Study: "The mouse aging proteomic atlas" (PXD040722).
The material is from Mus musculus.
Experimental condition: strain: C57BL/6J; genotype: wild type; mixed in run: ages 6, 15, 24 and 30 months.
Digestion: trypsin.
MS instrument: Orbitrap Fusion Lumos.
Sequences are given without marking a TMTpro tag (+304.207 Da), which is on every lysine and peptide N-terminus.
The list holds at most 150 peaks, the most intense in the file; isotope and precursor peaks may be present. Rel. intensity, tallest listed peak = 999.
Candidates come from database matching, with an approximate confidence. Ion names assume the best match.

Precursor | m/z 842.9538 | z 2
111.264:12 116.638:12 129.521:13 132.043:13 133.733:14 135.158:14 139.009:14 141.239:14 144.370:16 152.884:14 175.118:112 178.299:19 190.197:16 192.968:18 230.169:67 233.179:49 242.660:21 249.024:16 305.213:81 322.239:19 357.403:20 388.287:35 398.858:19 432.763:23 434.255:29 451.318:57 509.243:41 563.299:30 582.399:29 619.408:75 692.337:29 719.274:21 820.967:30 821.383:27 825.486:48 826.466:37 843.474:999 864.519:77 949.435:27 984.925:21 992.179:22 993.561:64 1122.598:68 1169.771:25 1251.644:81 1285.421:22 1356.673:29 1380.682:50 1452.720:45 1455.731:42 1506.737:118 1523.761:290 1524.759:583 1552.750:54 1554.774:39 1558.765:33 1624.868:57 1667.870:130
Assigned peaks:
175.118  y1
864.519  y4
432.763  y4 2+
993.561  y5
1122.598  y6
1251.644  y7
434.255  b1
563.299  b2
692.337  b3
821.383  b4
949.435  b5
305.213  whole tag
135.158  reporter ion
Peptide matches:
* EEEEQKER: 99%
Mods: only the fixed ones; Molecular formula: C58[13C]14H119N15[15N]4O26; Precursor mass error: +0.3 ppm; Matched intensity: 17%; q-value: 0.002; From protein: Apoptotic chromatin condensation inducer in the nucleus (Acin1, Q9JIX8); Protein's organism: Mus musculus; Neutral mass: 1683.893 Da; Residues whose order the peaks leave open: K6-E7